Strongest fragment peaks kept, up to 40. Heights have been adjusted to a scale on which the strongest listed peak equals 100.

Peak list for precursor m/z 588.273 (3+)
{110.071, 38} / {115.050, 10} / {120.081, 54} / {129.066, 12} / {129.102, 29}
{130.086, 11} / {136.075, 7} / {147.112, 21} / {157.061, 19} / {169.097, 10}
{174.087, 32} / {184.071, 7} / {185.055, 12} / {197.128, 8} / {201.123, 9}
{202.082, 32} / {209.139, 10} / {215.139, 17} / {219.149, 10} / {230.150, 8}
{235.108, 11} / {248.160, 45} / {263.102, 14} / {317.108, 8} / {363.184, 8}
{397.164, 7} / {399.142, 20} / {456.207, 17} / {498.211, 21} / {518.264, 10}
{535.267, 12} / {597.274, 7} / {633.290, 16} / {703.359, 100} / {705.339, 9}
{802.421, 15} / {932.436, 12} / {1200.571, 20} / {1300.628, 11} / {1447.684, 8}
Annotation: y1 = 147.112 | y2 = 248.160 | y3 = 363.184 | y5 = 535.267 | y7 = 703.359 | y8 = 802.421 | y11 = 1200.571 | b2 = 202.082 | b3 = 317.108 | y1-H2O = 129.102 | y1-NH3 = 130.086 | y2-H2O = 230.150 | b2-H2O = 184.071 | b2-NH3 = 185.055 | a2 = 174.087 | internal-PA = 169.097 | internal-VP = 197.128 | internal-VT = 201.123 | internal-DF-CO = 235.108 | internal-DF = 263.102 | internal-C(cam)HV = 397.164 | internal-TC(cam)H = 399.142 | internal-PATAD = 456.207 | internal-VTC(cam)H = 498.211 | immonium H = 110.071 | immonium F = 120.081
Peptide: NSDFVTC(cam)HVPATADTK
Estimated confidence: firm, 99%
Next best: -
Modifications: carbamidomethylation on C7
Elemental formula: C74H115N21O27S
Calculated monoisotopic mass: 1761.7992 Da
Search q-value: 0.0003
Source protein: 2-oxoglutarate reductase (DASC09_017610, A0AAV5QID5)
Neutral mass: 1761.797 Da

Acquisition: Digestion of the proteins employed trypsin. For these measurements the instrument was Q Exactive. Peaks come from MaxQuant's processed lists, in which most multiply charged fragments are given as 1+.